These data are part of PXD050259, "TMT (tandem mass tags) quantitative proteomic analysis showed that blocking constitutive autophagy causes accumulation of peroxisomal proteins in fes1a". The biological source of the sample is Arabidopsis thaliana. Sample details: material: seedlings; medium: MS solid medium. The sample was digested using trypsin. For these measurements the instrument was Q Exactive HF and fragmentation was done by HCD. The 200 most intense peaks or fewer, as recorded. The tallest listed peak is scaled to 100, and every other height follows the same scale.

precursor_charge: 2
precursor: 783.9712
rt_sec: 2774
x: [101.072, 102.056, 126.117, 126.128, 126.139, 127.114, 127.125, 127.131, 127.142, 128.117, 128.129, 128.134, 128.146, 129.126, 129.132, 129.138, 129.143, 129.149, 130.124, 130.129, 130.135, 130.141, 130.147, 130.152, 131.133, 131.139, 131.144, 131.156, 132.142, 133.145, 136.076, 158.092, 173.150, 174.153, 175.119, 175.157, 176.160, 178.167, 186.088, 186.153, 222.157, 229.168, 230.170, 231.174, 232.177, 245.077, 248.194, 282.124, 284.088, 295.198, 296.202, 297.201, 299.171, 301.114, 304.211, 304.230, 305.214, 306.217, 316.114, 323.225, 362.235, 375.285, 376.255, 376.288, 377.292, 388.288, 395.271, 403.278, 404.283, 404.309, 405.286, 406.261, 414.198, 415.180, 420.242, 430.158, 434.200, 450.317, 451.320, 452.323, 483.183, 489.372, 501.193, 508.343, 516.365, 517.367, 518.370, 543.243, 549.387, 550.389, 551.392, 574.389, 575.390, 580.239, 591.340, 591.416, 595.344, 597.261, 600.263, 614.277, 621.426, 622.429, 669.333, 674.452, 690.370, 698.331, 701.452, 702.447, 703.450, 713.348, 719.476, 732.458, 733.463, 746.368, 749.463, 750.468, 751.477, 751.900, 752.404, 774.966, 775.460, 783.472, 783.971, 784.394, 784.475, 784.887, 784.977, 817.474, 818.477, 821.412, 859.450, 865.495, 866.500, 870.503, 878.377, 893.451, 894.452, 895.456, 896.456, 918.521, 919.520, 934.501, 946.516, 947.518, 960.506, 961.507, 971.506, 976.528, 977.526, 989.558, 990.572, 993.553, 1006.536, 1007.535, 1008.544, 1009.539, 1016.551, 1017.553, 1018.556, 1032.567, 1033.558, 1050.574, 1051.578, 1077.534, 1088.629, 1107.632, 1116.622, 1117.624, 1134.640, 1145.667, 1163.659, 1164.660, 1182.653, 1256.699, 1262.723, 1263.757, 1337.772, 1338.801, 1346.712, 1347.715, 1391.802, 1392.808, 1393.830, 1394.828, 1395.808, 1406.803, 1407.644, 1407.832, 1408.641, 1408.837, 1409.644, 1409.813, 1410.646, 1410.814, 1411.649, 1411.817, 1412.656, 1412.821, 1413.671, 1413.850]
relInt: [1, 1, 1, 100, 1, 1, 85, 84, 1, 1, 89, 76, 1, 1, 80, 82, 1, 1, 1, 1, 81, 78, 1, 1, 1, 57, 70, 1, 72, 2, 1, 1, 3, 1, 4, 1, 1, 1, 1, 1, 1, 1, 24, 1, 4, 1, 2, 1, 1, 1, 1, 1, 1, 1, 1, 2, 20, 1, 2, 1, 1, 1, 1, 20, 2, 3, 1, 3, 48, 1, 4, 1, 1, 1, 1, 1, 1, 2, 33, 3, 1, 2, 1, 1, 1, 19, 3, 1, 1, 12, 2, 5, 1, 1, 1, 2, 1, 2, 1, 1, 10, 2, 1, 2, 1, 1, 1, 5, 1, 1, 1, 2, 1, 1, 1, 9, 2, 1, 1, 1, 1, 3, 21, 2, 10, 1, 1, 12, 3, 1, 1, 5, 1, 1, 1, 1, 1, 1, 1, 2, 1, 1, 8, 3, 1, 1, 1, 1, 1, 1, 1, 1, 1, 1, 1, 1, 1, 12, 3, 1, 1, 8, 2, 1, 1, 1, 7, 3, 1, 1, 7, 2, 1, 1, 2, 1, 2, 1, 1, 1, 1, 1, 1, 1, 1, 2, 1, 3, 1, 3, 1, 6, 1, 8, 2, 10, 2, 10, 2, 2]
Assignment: [+304.2071]-VIGQDEAVK[+304.2071]
Assignment confidence: high
Formula: C57[13C]14H121N13[15N]4O21 | Error: +0.3 ppm | Intensity explained: 88% | Precursor neutral mass: 1565.928 Da
Interpreted peaks:
imm(Q): 101.072
imm(E): 102.056
tag reporter: 126.117
tag reporter: 126.128
tag reporter: 127.125
tag reporter: 127.131
tag reporter: 128.129
tag reporter: 128.134
tag reporter: 129.126
tag reporter: 129.132
tag reporter: 129.138
tag reporter: 129.143
tag reporter: 130.129
tag reporter: 130.135
tag reporter: 130.141
tag reporter: 130.147
tag reporter: 131.133
tag reporter: 131.139
tag reporter: 131.144
tag reporter: 132.142
tag reporter: 133.145
GQ-CO internal: 158.092
GQ internal: 186.088
DE internal: 245.077
IGQ internal: 299.171
GQD internal: 301.114
whole tag: 305.214
whole tag isotope: 306.217
DEA internal: 316.114
a1: 376.288
a1 isotope: 377.292
b1: 404.283
b1 isotope: 405.286
IGQD internal: 414.198
DEAV internal: 415.180
GQDE internal: 430.158
y1: 451.320
y1 isotope: 452.323
a2: 489.372
b2: 517.367
b2 isotope: 518.370
y2: 550.389
y2 isotope: 551.392
b3: 574.389
b3 isotope: 575.390
y3: 621.426
y3 isotope: 622.429
a4: 674.452
b4: 702.447
b4 isotope: 703.450
y4-H2O: 732.458
y4-H2O isotope: 733.463
y4: 750.468
y4 isotope: 751.477
parent-H2O++: 774.966
parent-NH3++: 775.460
parent++: 783.971
parent++ isotope: 784.475
parent++ 2nd isotope: 784.977
b5: 817.474
b5 isotope: 818.477
y5: 865.495
y5 isotope: 866.500
a6: 918.521
a6 isotope: 919.520
b6: 946.516
b6 isotope: 947.518
y6-NH3: 976.528
y6-NH3 isotope: 977.526
a7: 989.558
y6: 993.553
b7: 1017.553
b7 isotope: 1018.556
y7-H2O: 1032.567
y7-NH3: 1033.558
y7: 1050.574
y7 isotope: 1051.578
a8: 1088.629
b8: 1116.622
b8 isotope: 1117.624
y8: 1163.659
y8 isotope: 1164.660